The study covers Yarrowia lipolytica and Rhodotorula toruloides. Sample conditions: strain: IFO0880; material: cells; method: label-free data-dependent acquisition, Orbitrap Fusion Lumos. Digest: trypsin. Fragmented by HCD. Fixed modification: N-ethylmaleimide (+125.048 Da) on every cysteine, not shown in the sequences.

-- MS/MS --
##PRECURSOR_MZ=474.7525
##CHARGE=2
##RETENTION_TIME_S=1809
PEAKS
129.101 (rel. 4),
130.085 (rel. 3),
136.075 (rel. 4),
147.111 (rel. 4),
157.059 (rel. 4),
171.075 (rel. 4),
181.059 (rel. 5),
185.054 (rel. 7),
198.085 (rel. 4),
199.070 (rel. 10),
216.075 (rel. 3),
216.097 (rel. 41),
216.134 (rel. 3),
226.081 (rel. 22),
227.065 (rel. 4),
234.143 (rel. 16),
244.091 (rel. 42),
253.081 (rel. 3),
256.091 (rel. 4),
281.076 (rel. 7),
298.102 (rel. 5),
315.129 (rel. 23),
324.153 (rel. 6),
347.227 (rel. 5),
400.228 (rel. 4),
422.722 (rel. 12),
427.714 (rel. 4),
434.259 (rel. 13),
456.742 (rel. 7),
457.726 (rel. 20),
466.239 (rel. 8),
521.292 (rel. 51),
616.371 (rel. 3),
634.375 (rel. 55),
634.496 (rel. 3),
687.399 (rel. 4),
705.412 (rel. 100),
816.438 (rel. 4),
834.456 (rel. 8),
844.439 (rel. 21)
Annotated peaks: 705.412 y7, 634.375 y6, 521.292 y5, 244.091 b2, 216.097 a2, 315.129 b3, 226.081 b2-18, 234.143 y2, 434.259 y4, 466.239 precursor-17^2, 834.456 y8, 298.102 b3-17, 347.227 y3, 147.111 y1, 129.101 y1-18, 227.065 b2-17, 687.399 y7-18, 816.438 y8-18, 216.134 y2-18, 130.085 y1-17, 616.371 y6-18
ID: NEALSSLSK
Confidence in the match: confident, 99%
Modifications: none; Molecular formula: C39H69N11O16; Monoisotopic mass: 947.4924 Da; Precursor error: -2.0 ppm; Observed mass: 947.490 Da; Residues whose order the peaks leave open: none